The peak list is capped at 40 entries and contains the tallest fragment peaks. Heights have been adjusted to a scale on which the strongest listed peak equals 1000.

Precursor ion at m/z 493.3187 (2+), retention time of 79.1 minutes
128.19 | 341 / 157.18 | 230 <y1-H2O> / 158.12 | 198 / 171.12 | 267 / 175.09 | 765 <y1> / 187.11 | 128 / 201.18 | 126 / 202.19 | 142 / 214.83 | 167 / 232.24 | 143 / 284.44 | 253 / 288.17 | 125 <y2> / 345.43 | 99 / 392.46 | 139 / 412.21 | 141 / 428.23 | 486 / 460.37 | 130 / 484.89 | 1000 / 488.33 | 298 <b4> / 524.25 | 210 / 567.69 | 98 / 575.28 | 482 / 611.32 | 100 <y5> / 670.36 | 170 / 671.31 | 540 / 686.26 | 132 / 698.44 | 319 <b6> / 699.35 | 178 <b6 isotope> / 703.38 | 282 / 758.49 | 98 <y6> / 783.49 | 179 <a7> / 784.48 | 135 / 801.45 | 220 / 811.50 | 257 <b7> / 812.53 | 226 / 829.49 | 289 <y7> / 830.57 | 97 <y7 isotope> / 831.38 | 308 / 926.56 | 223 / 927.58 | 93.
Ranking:
  RAFLPILR | 99%
Modified residues: none
Formula: C47H80N14O9
Theoretical neutral mass: 984.6233 Da
Share of listed intensity explained: 30%
Backbone bonds with an ion: 6 of 7
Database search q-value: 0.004
Taxon: Danio rerio
Precursor neutral mass: 984.623 Da
Order not shown by the fragments: P5-I6

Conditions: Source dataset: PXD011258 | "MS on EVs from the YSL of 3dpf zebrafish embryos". The specimen is from Danio rerio. Recorded for this sample: material: extracellular vesicles. The protease used was trypsin. MS2 spectra: HCD, acquired on LTQ Orbitrap. Fragment tolerance: 0.5 m/z.